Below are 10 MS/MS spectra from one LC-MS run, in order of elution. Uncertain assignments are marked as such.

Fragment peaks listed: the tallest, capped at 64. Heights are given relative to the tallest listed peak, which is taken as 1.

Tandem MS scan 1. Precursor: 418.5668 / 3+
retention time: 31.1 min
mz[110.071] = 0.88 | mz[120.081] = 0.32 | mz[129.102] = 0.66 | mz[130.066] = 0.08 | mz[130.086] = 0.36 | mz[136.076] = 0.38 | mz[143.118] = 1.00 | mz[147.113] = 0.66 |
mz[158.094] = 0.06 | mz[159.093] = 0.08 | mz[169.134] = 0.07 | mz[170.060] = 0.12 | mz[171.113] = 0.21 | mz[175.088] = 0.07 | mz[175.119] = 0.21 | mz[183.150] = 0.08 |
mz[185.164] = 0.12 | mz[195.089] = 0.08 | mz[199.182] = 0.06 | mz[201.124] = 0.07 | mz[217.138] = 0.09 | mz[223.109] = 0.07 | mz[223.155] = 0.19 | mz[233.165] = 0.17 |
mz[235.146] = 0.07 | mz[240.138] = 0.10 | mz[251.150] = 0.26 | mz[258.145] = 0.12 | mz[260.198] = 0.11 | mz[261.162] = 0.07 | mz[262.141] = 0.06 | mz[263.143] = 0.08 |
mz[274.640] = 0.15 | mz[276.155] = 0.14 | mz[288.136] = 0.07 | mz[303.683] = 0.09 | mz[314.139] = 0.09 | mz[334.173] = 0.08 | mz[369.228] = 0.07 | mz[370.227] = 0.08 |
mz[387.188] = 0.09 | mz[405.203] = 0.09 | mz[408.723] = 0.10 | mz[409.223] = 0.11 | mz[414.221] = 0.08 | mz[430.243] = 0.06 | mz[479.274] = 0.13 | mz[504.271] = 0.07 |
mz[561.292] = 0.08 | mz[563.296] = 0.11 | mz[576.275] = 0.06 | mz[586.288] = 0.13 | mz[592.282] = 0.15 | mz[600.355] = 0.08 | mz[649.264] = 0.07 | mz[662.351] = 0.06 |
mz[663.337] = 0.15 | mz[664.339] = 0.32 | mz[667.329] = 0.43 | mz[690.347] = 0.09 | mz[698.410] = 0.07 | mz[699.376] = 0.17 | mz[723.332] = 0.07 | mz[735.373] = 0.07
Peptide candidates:
1) HPKRAASLSMR (65%)
2) none of these (35%)
Assigned peaks:
mz,ion
175.119,y1
664.339,y6
735.373,y7
158.094,y1-NH3
576.275,y5-NH3
110.071,imm. H

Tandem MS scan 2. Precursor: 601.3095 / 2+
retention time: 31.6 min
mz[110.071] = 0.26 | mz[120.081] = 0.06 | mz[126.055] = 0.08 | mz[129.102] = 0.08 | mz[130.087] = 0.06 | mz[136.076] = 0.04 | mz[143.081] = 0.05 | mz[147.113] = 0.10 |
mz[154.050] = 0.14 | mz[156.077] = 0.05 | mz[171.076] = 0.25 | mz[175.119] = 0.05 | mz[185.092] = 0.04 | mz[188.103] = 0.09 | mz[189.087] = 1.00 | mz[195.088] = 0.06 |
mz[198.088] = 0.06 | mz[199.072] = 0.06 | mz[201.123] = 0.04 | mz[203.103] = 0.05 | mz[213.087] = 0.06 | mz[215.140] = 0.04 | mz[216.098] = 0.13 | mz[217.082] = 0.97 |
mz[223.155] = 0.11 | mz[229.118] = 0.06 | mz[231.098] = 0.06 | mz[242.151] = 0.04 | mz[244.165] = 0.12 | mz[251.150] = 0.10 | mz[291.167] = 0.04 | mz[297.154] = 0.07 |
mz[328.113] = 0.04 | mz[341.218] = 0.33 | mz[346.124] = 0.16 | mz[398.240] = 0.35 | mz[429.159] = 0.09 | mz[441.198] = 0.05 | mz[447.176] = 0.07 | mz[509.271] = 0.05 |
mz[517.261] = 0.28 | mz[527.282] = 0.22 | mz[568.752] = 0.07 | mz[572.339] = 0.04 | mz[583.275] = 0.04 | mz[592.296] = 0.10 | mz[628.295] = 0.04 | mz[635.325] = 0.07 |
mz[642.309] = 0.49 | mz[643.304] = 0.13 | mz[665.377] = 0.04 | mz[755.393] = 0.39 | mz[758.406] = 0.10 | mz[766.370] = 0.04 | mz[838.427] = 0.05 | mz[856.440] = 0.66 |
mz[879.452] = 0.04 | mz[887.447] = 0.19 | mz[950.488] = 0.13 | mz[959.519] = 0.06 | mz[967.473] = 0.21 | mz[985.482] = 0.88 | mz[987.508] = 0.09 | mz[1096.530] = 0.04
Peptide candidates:
1) NTVELQPESGK (90%)
Assigned peaks:
mz,ion
147.113,y1
291.167,y3
517.261,y5
758.406,y7
887.447,y8
216.098,b2
129.102,y1-H2O
130.087,y1-NH3
628.295,y6-NH3
198.088,b2-H2O
199.072,b2-NH3
297.154,b3-H2O
188.103,a2
592.296,parent-H2O^2
Apparently also in the isolation window: SEETLDEGPPK, charge 2, m/z 601.28; its peaks: b2 217.082, y2 244.165, y3 341.218, b3 346.124, y4 398.240, y5 527.282, y6 642.309, y7 755.393, y8 856.440, y9 985.482

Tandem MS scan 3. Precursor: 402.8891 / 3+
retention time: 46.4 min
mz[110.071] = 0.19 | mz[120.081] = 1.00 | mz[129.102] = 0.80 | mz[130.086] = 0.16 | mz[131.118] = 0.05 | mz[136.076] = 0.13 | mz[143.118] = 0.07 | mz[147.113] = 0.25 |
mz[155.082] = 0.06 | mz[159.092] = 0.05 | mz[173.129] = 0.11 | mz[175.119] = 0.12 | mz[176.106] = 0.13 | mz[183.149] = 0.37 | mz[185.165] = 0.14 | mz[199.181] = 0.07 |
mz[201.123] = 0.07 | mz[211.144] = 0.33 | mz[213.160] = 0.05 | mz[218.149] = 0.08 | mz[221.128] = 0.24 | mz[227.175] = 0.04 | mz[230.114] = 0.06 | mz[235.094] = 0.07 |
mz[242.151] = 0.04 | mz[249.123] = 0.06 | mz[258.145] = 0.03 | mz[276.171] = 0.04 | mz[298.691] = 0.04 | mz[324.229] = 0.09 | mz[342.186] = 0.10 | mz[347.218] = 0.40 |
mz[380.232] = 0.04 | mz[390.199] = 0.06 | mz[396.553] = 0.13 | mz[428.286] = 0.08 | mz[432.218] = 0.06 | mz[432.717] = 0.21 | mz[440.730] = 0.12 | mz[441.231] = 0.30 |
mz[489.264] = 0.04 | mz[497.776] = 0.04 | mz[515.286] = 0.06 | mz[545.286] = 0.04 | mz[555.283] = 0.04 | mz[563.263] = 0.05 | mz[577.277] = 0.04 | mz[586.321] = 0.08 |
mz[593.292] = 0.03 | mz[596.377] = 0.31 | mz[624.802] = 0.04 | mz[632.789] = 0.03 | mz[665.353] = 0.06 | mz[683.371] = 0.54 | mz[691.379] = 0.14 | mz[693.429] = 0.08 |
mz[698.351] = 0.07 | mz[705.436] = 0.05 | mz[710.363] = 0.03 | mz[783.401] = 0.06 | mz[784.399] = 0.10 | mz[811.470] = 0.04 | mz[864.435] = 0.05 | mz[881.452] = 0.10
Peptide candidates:
1) FTFKPPVNEK (99%)
Assigned peaks:
mz,ion
147.113,y1
390.199,y3
489.264,y4
586.321,y5
683.371,y6
342.186,y6^2
811.470,y7
249.123,b2
129.102,y1-H2O
130.086,y1-NH3
258.145,y2-H2O
665.353,y6-H2O
221.128,a2
120.081,imm. F

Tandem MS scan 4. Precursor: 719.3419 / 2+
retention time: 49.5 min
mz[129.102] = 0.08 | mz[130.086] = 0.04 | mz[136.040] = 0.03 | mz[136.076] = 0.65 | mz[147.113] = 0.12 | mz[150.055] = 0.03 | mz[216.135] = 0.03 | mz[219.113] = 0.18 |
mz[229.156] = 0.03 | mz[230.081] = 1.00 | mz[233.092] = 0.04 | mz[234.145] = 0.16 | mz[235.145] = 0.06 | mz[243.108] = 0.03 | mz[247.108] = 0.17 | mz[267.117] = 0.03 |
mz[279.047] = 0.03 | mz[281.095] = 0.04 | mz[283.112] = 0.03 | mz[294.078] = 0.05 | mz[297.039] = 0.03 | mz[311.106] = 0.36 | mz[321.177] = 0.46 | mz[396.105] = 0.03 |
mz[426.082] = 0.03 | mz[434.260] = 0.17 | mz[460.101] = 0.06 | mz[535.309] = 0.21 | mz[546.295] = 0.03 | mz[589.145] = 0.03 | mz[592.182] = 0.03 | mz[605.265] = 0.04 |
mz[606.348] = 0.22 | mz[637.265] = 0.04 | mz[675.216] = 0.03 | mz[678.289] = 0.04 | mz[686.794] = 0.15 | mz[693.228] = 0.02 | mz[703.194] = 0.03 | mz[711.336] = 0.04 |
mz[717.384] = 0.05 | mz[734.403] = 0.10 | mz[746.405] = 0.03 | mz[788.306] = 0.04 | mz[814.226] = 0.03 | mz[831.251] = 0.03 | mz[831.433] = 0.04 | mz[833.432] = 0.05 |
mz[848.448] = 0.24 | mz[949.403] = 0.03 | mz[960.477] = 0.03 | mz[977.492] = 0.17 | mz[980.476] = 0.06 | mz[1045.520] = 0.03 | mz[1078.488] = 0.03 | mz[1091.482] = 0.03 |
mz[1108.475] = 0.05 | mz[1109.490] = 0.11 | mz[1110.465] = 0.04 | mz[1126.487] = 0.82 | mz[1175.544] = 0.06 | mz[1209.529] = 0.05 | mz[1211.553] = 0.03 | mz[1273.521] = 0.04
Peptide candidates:
1) VYDEEVEDQALK (60%)
2) none of these (40%)
Assigned peaks:
mz,ion
147.113,y1
1175.544,y10
129.102,y1-H2O
130.086,y1-NH3
235.145,a2
136.076,imm. Y
Apparently also in the isolation window: YM(ox)C(mmts)ENQATISSK, charge 2, m/z 718.80; its peaks: y2 234.145, b2 311.106, y3 321.177, y4 434.260, b3 460.101, y5 535.309, b4 589.145, y6 606.348, y7 734.403, b6 831.251, y8 848.448, y9 977.492, y10 1126.487, y11 1273.521

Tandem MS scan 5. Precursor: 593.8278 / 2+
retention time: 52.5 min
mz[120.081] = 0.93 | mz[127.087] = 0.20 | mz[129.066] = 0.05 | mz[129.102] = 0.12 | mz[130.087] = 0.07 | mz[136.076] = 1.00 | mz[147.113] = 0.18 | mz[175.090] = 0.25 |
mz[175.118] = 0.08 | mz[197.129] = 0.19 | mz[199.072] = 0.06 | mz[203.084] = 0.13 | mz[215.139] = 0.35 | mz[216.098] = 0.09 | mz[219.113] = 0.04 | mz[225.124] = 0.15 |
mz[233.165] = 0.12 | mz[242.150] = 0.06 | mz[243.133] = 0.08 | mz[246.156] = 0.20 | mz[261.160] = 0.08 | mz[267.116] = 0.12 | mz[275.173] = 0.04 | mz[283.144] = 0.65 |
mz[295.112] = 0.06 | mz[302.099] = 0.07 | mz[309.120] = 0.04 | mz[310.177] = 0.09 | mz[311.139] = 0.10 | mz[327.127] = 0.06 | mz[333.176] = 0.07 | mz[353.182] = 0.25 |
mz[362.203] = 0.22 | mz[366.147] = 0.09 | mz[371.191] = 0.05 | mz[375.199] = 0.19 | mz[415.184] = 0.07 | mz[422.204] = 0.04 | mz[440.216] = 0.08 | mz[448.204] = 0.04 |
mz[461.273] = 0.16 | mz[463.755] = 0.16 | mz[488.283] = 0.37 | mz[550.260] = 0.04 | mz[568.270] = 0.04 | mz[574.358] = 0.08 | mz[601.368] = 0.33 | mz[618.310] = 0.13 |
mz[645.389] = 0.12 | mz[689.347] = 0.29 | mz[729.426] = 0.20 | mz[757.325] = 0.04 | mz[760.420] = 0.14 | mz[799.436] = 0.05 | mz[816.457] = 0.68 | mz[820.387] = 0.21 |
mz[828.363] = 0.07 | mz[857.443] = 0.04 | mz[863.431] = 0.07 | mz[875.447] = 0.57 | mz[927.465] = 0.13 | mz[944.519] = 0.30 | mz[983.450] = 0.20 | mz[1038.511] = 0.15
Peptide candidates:
1) ELQSQILEAR (99%)
Assigned peaks:
mz,ion
175.118,y1
246.156,y2
375.199,y3
488.283,y4
601.368,y5
729.426,y6
816.457,y7
944.519,y8
243.133,b2
371.191,b3
799.436,y7-NH3
463.755,y8-H2O^2
225.124,b2-H2O
353.182,b3-H2O
440.216,b4-H2O
568.270,b5-H2O
215.139,a2
Apparently also in the isolation window: FYDDAIVSQK, charge 2, m/z 593.30; its peaks: y1 147.113, y2 275.173, b2 311.139, y3 362.203, y4 461.273, y5 574.358, y6 645.389, y7 760.420, y8 875.447, y9 1038.511

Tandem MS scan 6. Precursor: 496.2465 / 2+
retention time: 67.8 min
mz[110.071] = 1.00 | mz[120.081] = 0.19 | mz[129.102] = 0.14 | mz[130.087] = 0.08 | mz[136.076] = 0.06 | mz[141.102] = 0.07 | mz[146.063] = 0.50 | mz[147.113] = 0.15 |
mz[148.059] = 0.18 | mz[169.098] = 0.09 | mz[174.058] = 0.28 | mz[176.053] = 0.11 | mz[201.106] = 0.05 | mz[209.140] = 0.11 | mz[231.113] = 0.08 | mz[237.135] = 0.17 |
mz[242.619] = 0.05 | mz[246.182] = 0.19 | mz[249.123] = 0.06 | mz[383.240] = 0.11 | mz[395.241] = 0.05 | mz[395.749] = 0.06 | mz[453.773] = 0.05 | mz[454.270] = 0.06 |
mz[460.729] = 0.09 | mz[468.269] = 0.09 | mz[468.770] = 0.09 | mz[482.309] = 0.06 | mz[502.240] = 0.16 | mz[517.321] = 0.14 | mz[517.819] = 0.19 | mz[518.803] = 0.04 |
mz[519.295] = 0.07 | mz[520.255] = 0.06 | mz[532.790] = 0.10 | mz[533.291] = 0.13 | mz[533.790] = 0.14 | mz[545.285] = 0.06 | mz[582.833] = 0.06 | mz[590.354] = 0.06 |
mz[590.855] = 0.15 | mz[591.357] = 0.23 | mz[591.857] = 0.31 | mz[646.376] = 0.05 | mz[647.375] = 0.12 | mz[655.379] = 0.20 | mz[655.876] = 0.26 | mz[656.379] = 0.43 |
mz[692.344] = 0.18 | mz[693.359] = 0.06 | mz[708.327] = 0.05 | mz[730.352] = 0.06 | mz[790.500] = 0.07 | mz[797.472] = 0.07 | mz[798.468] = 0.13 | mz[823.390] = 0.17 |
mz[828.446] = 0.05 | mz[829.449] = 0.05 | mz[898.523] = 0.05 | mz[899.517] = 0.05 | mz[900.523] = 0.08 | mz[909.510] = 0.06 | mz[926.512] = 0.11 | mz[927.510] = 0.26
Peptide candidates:
1) APMFSWPR (90%)
Assigned peaks:
mz,ion
545.285,y4
692.344,y5
823.390,y6
460.729,y7^2
169.098,b2
141.102,a2
120.081,imm. F

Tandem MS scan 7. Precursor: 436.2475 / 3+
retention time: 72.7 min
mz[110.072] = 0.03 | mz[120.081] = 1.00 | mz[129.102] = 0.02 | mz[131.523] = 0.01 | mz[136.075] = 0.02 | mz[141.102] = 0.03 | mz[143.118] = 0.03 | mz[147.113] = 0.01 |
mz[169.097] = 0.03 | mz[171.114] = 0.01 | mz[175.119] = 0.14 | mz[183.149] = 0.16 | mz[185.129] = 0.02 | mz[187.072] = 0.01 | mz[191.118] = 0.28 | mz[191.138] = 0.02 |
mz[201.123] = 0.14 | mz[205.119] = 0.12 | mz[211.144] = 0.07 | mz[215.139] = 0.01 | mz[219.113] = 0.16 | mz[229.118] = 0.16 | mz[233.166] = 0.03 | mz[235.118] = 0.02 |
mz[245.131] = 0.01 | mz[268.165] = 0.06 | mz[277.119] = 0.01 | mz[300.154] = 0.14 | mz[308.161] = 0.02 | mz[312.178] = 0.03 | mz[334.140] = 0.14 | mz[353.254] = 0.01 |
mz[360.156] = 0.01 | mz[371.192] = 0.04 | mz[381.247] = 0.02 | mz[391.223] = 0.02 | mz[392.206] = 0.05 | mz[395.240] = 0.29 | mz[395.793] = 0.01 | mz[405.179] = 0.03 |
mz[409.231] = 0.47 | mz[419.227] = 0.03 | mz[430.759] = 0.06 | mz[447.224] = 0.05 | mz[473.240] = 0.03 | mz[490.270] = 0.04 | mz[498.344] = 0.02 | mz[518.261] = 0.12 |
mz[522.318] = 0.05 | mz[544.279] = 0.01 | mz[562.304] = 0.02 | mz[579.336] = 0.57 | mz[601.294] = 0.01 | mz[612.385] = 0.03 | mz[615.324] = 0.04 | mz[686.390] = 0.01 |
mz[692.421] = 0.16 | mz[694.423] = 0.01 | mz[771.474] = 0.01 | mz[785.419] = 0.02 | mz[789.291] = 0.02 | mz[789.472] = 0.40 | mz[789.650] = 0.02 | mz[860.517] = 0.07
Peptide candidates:
1) FADLAPIGLPHR (99%)
Assigned peaks:
mz,ion
175.119,y1
312.178,y2
409.231,y3
205.119,y3^2
522.318,y4
579.336,y5
692.421,y6
789.472,y7
395.240,y7^2
860.517,y8
430.759,y8^2
219.113,b2
334.140,b3
447.224,b4
518.261,b5
785.419,b8
391.223,y3-H2O
392.206,y3-NH3
562.304,y5-NH3
191.118,a2
419.227,a4
490.270,a5
141.102,int(AP-CO)
143.118,int(IG-CO)
169.097,int(AP)
171.114,int(IG)
183.149,int(PI-CO)
185.129,int(LA)
187.072,int(AD)
201.123,int(DL-CO)
211.144,int(PI)
229.118,int(DL)
235.118,int(PH)
268.165,int(PIG)
300.154,int(ADL)
371.192,int(ADLA)
381.247,int(PIGL)
110.072,imm. H
120.081,imm. F

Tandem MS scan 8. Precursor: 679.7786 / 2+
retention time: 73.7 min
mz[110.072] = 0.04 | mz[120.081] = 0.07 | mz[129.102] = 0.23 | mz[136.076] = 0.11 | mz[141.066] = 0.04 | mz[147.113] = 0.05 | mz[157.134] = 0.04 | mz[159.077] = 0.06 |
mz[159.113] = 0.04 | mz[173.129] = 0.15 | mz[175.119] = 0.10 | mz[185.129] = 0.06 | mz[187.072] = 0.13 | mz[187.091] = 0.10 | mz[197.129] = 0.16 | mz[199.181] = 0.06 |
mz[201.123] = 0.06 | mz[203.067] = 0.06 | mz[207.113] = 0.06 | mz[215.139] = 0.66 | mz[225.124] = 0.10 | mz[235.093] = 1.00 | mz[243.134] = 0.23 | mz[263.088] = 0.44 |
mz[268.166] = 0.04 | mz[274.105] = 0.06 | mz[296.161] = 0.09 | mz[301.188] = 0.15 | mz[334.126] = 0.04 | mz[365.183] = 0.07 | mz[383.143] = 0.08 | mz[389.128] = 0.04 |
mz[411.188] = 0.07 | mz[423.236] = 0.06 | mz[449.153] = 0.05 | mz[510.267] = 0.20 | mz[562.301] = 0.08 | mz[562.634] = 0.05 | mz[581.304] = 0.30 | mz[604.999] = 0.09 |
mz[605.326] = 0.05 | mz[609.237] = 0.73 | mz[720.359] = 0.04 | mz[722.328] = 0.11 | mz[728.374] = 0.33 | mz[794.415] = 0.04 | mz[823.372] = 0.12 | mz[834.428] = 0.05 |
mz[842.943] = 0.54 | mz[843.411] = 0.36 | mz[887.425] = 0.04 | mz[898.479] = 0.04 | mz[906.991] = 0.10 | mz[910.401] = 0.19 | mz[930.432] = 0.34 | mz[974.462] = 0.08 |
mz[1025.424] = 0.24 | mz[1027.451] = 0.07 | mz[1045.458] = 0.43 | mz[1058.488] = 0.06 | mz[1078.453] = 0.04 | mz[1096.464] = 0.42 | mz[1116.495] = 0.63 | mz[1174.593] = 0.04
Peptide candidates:
1) C(mmts)LADSTLPEC(mmts)SK (99%)
Assigned peaks:
mz,ion
147.113,y1
383.143,y3
609.237,y5
722.328,y6
823.372,y7
910.401,y8
1025.424,y9
1096.464,y10
263.088,b2
334.126,b3
449.153,b4
129.102,y1-H2O
1078.453,y10-H2O
235.093,a2
274.105,int(ADS)

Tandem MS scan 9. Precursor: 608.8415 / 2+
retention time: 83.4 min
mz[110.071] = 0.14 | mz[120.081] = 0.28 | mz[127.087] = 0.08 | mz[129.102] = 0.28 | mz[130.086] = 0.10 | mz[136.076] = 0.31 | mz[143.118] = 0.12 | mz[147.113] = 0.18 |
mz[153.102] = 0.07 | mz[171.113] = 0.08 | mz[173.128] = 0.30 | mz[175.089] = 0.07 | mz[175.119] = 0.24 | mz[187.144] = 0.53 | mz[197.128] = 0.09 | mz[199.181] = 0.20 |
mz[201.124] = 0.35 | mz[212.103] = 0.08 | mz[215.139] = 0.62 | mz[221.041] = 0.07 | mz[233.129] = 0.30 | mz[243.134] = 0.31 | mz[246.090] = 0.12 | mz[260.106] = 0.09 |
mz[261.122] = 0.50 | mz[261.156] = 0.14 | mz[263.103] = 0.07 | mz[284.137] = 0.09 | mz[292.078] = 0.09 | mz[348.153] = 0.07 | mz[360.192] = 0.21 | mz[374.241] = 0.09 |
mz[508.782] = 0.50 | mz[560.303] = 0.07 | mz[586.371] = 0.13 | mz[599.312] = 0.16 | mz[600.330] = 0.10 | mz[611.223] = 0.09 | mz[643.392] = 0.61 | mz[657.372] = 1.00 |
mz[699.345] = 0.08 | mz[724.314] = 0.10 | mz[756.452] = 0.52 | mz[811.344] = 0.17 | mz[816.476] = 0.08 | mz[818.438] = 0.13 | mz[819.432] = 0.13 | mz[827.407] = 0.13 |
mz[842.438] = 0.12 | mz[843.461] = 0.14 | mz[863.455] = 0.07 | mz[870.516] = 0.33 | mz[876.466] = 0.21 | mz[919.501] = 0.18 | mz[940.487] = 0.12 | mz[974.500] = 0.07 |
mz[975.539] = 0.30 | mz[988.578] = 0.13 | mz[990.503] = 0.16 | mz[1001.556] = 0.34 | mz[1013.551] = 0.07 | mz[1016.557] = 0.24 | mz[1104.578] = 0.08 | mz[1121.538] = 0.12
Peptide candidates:
1) ISPYVPWINK (99%)
Assigned peaks:
mz,ion
147.113,y1
261.156,y2
374.241,y3
756.452,y6
919.501,y7
1016.557,y8
508.782,y8^2
201.124,b2
560.303,b5
657.372,b6
129.102,y1-H2O
130.086,y1-NH3
173.128,a2
600.330,parent-NH3^2
360.192,int(PYV)
136.076,imm. Y

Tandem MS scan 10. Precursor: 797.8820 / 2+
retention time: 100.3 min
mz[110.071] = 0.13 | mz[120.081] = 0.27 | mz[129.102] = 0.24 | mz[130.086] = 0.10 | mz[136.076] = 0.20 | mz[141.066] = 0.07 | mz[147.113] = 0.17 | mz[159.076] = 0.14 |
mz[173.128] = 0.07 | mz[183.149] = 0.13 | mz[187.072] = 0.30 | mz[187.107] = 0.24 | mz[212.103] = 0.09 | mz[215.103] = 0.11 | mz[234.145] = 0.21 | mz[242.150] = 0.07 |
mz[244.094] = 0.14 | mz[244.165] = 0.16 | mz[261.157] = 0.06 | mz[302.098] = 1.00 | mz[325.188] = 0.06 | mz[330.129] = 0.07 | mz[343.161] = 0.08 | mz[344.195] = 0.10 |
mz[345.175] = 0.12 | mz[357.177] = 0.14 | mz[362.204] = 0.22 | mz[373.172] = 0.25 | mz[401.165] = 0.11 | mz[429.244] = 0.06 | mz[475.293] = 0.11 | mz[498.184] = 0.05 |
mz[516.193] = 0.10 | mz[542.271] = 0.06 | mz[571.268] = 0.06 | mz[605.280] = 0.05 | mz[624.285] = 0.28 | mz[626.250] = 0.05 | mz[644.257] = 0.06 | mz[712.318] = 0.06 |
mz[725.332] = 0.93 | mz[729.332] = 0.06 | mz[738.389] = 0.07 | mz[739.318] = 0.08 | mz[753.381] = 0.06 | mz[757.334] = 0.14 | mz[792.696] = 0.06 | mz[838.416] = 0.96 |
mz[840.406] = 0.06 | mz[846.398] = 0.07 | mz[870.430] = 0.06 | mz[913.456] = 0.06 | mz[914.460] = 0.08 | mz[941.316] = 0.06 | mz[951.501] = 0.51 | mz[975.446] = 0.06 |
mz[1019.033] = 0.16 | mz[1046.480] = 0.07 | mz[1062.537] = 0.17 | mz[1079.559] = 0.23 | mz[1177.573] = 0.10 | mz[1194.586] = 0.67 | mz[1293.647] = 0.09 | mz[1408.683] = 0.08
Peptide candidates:
1) GEDVDQLITC(mmts)IQSK (99%)
Assigned peaks:
mz,ion
147.113,y1
234.145,y2
362.204,y3
624.285,y5
725.332,y6
838.416,y7
951.501,y8
1079.559,y9
1194.586,y10
1293.647,y11
1408.683,y12
187.072,b2
302.098,b3
401.165,b4
516.193,b5
644.257,b6
757.334,b7
129.102,y1-H2O
130.086,y1-NH3
344.195,y3-H2O
345.175,y3-NH3
1062.537,y9-NH3
498.184,b5-H2O
159.076,a2
373.172,a4
187.107,int(DV-CO)
215.103,int(DV)
242.150,int(QL)
244.094,int(DQ)
330.129,int(DVD)
343.161,int(VDQ)
357.177,int(DQL)

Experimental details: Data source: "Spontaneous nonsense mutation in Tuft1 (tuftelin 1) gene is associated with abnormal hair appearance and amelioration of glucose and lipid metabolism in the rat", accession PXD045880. Species sampled: Rattus norvegicus. Sample details: strain: BXH6 recombinant inbred; material: liver; genotype: wild type. Digestion was done with trypsin. The fragmentation method was HCD, and the measurements were made on Orbitrap Exploris 480.